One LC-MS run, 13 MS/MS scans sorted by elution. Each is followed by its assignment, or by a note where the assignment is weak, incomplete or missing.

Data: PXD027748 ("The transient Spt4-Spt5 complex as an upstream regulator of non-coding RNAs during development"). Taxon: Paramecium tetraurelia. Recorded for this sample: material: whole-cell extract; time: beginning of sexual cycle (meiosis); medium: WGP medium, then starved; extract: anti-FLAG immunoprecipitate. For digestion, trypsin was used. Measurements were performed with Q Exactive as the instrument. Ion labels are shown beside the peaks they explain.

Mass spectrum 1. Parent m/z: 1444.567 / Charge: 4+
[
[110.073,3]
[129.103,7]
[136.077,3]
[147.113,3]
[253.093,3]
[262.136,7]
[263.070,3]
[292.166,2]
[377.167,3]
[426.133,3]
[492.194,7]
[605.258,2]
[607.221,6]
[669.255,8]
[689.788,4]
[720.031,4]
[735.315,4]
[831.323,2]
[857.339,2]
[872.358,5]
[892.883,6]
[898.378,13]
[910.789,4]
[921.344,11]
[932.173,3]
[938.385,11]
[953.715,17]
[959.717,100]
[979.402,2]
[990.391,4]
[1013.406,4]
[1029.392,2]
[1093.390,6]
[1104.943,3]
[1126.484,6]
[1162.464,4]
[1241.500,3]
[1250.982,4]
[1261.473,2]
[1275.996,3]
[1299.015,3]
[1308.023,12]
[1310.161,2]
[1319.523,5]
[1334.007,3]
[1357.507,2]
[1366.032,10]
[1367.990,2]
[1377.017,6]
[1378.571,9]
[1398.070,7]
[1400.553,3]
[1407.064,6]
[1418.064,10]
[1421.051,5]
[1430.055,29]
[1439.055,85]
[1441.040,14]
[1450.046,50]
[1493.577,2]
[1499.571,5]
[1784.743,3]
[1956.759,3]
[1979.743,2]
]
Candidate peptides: not identified

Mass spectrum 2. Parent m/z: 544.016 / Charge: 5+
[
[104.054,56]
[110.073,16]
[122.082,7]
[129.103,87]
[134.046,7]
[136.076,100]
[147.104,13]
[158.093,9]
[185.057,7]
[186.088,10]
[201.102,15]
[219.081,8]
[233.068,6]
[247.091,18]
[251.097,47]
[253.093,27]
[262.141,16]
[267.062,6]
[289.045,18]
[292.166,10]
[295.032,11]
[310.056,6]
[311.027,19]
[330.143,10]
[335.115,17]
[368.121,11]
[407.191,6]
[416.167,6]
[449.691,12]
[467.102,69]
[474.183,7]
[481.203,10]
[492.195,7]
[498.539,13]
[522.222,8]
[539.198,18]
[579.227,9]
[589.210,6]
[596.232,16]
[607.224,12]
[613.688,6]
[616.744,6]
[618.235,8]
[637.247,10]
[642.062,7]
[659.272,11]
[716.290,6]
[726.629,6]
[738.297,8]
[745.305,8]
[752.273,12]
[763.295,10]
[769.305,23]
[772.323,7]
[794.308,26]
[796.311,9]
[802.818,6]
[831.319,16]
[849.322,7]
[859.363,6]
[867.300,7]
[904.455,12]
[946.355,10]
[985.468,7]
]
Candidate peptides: no peptide assigned

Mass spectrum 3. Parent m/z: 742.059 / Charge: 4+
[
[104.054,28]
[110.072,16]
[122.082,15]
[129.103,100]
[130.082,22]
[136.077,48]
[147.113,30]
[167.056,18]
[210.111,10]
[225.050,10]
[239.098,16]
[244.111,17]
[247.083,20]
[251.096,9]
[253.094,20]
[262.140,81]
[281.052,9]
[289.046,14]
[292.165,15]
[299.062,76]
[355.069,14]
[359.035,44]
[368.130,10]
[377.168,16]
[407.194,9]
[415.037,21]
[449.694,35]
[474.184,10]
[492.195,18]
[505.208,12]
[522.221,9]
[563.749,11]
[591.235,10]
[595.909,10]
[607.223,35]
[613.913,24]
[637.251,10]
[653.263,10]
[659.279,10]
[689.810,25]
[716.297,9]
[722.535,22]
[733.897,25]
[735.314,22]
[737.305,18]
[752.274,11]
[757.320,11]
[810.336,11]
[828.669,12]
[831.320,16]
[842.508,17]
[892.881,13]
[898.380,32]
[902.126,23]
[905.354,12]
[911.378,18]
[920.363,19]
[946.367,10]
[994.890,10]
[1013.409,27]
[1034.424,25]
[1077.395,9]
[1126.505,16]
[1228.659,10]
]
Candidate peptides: no peptide assigned

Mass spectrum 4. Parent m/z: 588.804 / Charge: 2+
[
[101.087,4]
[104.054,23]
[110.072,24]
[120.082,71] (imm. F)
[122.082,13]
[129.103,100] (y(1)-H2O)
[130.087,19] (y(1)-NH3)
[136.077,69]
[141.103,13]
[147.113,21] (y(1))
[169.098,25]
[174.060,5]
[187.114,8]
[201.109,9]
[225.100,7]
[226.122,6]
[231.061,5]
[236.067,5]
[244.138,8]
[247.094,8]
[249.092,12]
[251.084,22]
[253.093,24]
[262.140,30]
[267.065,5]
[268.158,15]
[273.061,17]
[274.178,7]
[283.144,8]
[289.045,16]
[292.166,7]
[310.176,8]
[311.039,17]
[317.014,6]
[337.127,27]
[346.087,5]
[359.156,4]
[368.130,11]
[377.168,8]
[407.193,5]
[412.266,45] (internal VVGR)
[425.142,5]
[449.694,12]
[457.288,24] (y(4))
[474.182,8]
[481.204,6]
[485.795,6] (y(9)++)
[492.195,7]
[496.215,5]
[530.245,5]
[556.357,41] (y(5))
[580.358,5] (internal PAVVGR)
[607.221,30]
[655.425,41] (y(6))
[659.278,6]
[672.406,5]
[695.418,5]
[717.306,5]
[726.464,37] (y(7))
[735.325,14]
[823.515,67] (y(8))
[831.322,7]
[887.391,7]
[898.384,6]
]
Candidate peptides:
1. CCFPAVVGRPK - 98%

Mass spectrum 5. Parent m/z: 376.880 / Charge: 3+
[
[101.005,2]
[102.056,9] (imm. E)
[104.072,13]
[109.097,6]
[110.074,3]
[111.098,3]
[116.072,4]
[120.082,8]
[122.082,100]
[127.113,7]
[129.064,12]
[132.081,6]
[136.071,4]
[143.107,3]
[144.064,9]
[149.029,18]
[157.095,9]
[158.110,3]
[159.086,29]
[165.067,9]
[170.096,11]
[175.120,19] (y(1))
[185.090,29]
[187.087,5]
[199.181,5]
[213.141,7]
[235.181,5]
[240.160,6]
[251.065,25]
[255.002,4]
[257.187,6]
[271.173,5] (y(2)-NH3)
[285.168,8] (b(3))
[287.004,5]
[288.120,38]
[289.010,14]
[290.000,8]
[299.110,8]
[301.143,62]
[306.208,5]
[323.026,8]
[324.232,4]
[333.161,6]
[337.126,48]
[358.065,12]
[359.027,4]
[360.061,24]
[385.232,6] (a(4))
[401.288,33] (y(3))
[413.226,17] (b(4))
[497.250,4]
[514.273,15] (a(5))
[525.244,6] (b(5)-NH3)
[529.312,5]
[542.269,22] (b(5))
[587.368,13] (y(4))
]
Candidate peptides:
1. RAGQEWLIR - 85%

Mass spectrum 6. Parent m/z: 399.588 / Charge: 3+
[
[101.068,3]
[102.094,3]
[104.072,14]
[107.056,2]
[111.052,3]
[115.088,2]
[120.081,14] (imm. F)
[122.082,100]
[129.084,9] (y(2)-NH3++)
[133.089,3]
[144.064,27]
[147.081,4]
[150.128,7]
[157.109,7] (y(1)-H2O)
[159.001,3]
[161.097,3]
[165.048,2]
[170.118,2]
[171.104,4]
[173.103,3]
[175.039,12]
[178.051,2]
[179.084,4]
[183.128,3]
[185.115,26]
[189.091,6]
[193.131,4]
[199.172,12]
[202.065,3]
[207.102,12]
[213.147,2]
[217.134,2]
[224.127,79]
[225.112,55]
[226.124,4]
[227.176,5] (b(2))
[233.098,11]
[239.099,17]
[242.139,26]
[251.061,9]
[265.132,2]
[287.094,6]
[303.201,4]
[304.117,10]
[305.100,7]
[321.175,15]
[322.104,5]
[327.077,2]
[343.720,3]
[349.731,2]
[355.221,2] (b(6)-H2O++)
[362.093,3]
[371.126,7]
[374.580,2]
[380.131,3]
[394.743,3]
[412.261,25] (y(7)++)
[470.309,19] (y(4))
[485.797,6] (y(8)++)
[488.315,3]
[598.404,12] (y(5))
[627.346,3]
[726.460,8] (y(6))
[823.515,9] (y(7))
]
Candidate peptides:
1. ILFPQKPVVR - 90%

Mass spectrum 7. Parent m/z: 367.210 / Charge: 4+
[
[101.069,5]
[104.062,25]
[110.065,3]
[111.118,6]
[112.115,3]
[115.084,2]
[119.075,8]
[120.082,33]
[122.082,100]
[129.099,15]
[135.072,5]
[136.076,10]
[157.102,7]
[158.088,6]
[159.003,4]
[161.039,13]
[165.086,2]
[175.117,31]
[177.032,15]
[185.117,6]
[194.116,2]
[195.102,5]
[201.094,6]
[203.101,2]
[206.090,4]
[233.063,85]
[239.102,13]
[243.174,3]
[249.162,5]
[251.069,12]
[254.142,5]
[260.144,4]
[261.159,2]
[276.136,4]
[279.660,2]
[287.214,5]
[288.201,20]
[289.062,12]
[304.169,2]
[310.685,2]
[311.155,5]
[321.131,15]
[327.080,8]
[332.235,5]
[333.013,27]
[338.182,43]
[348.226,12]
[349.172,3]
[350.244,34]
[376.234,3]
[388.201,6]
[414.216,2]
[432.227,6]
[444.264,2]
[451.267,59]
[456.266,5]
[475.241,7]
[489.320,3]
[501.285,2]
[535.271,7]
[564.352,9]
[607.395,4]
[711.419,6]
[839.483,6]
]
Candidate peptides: not identified

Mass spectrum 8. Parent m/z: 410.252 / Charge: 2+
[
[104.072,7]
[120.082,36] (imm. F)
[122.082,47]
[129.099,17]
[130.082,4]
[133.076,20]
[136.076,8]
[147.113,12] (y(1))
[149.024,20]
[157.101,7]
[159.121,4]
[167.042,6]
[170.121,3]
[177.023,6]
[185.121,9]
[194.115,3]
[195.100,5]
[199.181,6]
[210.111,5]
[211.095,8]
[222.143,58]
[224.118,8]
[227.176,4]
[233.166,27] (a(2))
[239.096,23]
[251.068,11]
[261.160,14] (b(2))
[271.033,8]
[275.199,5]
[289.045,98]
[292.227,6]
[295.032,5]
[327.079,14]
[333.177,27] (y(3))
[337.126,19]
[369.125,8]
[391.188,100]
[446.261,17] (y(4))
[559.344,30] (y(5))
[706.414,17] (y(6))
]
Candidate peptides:
1. LFLIGEK - 85%

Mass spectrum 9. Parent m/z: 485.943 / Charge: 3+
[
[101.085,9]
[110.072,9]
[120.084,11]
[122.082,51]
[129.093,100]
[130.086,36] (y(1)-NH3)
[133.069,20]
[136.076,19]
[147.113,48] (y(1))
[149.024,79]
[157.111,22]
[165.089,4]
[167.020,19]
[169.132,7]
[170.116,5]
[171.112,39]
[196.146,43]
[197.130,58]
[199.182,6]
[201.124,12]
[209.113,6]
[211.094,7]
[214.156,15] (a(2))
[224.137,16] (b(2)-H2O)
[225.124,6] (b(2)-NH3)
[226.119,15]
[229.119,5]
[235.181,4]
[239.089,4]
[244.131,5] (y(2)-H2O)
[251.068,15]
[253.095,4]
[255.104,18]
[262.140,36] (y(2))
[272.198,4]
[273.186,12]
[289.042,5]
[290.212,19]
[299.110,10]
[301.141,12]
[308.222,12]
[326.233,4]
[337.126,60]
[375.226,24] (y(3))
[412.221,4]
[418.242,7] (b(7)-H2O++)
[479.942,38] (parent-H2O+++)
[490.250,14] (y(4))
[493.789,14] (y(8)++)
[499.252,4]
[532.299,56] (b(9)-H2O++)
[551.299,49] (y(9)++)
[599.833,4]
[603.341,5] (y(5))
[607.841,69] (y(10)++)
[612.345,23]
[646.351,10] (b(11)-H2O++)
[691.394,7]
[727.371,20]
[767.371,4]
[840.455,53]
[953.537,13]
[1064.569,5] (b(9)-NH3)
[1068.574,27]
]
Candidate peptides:
1. QIIDRLNLDLDK - 99%

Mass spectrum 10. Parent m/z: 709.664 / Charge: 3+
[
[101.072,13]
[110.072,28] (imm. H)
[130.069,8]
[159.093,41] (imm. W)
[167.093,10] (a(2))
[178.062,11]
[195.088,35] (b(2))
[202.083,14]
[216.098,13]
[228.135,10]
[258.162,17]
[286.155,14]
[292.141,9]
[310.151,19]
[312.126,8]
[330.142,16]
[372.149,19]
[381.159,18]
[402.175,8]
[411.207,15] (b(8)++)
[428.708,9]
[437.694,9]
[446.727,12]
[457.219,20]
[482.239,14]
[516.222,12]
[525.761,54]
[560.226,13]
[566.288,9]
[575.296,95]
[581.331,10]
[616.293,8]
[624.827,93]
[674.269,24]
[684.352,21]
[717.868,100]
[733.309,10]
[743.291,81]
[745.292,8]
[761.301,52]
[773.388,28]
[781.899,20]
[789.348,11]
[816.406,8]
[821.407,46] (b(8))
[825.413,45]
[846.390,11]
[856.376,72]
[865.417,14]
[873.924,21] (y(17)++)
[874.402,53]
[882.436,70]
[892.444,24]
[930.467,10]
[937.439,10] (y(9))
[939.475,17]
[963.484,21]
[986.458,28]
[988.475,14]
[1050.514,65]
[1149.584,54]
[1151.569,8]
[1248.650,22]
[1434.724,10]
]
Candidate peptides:
1. GHWGVGNLTHMFGSVNDNGK - 35%

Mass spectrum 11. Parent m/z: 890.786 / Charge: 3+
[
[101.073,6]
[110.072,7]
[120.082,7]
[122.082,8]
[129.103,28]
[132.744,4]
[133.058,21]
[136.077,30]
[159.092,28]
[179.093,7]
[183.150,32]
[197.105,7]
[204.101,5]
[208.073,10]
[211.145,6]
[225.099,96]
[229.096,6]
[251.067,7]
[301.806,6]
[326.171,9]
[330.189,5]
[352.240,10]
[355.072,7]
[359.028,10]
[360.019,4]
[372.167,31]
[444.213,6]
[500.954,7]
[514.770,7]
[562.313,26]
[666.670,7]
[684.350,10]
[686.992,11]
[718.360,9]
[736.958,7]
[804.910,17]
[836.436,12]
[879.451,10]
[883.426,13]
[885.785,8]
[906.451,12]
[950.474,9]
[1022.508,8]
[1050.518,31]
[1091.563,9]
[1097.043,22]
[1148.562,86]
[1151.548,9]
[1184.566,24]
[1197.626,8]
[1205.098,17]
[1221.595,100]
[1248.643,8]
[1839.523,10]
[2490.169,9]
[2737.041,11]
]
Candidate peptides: unknown

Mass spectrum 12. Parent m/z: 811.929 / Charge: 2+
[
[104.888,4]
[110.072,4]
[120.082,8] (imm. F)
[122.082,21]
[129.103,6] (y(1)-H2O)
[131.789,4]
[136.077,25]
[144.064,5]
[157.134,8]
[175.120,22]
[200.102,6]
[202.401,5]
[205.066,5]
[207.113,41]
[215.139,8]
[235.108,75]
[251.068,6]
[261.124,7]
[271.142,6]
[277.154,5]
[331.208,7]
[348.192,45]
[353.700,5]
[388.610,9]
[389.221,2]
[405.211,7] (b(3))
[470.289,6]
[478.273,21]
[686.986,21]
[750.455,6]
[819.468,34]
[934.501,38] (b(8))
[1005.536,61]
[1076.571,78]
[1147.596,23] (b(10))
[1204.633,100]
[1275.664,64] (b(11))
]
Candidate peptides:
1. KFEFSPVVVNQNSK - 30%

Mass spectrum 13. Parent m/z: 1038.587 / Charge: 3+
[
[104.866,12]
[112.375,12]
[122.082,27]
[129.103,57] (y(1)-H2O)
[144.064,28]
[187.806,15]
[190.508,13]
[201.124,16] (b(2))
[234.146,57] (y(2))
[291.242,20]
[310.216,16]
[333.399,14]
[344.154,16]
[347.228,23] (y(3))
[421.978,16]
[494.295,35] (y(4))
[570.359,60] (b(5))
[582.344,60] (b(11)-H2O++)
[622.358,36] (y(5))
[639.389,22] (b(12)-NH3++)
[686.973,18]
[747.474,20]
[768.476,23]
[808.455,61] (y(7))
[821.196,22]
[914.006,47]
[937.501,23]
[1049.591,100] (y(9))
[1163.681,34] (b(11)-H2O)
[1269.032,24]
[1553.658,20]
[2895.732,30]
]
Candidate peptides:
1. LSLKQPVNSLTILATDEQLLQSVQFLSK - 90%